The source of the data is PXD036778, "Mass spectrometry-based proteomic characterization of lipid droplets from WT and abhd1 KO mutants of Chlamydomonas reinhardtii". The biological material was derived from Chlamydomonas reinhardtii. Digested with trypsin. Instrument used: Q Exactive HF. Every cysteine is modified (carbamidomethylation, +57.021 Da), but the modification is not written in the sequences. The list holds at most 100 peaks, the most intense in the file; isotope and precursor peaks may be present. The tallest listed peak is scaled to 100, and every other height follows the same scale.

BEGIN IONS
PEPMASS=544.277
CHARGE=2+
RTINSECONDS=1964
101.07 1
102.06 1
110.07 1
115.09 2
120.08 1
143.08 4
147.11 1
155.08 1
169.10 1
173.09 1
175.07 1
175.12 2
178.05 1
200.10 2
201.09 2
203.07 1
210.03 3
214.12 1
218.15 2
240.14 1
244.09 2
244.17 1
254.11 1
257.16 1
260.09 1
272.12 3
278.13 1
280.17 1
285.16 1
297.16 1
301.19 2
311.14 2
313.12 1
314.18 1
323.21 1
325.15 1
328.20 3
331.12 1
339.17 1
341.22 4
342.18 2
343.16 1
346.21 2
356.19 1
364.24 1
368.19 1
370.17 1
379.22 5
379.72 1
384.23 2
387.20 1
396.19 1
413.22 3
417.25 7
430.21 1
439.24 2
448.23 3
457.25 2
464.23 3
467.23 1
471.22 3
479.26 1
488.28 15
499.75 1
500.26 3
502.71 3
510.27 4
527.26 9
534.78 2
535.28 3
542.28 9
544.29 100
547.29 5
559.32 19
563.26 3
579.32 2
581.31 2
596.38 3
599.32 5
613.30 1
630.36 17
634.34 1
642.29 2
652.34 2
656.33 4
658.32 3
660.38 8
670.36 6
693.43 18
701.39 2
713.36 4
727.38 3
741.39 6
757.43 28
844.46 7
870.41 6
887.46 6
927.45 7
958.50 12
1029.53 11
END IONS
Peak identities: a2 at 101.07, y1 at 147.11, b3 at 244.09, y2 at 244.17, GDS internal at 260.09, y3 at 301.19, b4-H2O at 313.12, b4 at 331.12, y7^2+ at 379.22, y7^2+ isotope at 379.72, y4-CH4SO at 384.23, y4 at 448.23, PLVM(ox) internal at 457.25, y10-H2O^2+ at 499.75, precursor-H2O^2+ at 535.28, y5 at 547.29, y6-CH4SO at 596.38, y6 at 660.38, y7-CH4SO at 693.43, y7 at 757.43, y8 at 844.46
Matches:
- AGDSPLVM(ox)GPK - 99%
Mods: oxidation on M8
Explained intensity: 22%